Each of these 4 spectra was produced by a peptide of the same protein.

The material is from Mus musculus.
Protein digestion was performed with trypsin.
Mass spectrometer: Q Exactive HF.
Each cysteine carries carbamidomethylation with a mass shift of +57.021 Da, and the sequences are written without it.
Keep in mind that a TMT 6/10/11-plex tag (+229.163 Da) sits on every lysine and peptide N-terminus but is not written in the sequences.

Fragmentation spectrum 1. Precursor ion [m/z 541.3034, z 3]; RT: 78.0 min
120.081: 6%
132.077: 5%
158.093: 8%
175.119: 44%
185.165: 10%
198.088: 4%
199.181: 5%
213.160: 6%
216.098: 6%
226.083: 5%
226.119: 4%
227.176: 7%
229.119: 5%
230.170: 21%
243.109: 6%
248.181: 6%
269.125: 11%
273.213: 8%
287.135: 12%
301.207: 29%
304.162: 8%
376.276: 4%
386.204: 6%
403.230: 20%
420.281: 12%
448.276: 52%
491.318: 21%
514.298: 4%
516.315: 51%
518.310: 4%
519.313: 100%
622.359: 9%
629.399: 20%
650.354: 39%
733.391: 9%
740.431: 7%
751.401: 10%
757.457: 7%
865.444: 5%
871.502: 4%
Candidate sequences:
* AFAMTNQILVER, 0.99
Peaks accounted for: immonium F = 120.081 | y1-NH3 = 158.093 | y1 = 175.119 | int LV-CO = 185.165 | int TN-H2O = 198.088 | int IL-CO = 199.181 | int LV = 213.160 | int TN = 216.098 | int IL = 227.176 | int VE = 229.119 | whole tag = 230.170 | int NQ = 243.109 | a1 = 273.213 | y2-NH3 = 287.135 | b1 = 301.207 | y2 = 304.162 | y3-NH3 = 386.204 | y3 = 403.230 | a2 = 420.281 | b2 = 448.276 | a3 = 491.318 | y4 = 516.315 | b3 = 519.313 | a4 = 622.359 | y5 = 629.399 | b4 = 650.354 | b5-H2O = 733.391 | y6-NH3 = 740.431 | b5 = 751.401 | y6 = 757.457 | b6 = 865.444 | y7 = 871.502

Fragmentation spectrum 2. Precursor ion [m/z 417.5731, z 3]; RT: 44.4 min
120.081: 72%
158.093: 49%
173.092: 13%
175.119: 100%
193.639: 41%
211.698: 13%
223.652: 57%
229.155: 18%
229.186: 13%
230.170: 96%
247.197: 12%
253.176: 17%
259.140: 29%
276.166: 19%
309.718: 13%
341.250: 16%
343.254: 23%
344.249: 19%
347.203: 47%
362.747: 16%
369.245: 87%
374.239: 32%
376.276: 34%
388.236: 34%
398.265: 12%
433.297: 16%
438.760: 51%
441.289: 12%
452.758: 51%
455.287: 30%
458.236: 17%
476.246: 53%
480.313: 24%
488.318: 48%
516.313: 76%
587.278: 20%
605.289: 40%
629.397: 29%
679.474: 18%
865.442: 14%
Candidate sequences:
* RFLEEATR, 0.99
Peaks accounted for: immonium F = 120.081 | y1-NH3 = 158.093 | int AT = 173.092 | y1 = 175.119 | b1++ = 193.639 | whole tag = 230.170 | y2-NH3 = 259.140 | y2 = 276.166 | y3 = 347.203 | b4++ = 388.236 | b5++ = 452.758 | y4-H2O = 458.236 | y4 = 476.246 | b2-NH3 = 516.313 | y5-H2O = 587.278 | y5 = 605.289 | b3-NH3 = 629.397 | y7 = 865.442

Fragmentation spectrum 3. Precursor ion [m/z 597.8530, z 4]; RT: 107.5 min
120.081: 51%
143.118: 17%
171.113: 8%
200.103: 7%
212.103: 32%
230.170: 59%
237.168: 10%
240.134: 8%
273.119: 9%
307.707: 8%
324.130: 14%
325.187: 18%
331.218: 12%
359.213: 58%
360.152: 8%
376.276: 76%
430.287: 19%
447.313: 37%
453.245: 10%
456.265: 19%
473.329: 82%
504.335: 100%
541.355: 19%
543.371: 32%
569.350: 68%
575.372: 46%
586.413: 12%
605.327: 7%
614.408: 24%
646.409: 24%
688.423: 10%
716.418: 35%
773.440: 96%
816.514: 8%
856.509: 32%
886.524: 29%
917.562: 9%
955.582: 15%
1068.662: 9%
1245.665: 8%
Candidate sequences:
* EPLFGISTGNIITGLAAGAK, 0.99
Peaks accounted for: immonium F = 120.081 | int GI-CO = 143.118 | int GI = 171.113 | int AAG = 200.103 | whole tag = 230.170 | int TGN = 273.119 | a1 = 331.218 | b1 = 359.213 | int STGN = 360.152 | y1 = 376.276 | y2-NH3 = 430.287 | y2 = 447.313 | b2 = 456.265 | y3 = 504.335 | a3 = 541.355 | b3 = 569.350 | y4 = 575.372 | y5 = 646.409 | a4 = 688.423 | b4 = 716.418 | b5 = 773.440 | y7 = 816.514 | b6 = 886.524 | y8 = 917.562 | b10 = 1245.665

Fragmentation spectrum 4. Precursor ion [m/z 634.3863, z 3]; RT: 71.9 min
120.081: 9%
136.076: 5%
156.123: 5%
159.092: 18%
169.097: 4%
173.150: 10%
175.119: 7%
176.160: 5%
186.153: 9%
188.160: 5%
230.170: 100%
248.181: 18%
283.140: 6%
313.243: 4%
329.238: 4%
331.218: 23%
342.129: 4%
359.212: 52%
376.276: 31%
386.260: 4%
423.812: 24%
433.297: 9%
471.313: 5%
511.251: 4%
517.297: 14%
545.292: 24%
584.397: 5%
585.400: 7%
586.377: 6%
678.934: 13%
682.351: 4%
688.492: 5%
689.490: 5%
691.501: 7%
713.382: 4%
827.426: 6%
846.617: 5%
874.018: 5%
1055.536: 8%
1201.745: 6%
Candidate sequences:
* EWPANLDLKK, 0.99
Peaks accounted for: immonium W = 159.092 | int PA = 169.097 | whole tag = 230.170 | int PAN = 283.140 | a1 = 331.218 | b1 = 359.212 | y1 = 376.276 | y3++ = 423.812 | int PANLD = 511.251 | a2 = 517.297 | b2 = 545.292 | y6-NH3++ = 586.377 | y8++ = 678.934 | b4 = 713.382 | b5 = 827.426 | y3 = 846.617 | b7 = 1055.536

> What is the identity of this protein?
Carbamoyl-phosphate synthase [ammonia], mitochondrial (Cps1, Q8C196).

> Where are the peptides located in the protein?
EPLFGISTGNIITGLAAGAK (288-307), AFAMTNQILVER (613-624), EWPANLDLKK (832-841), RFLEEATR (1150-1157).

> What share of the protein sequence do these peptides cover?
Coverage by residue: 50 of 1500 (3%).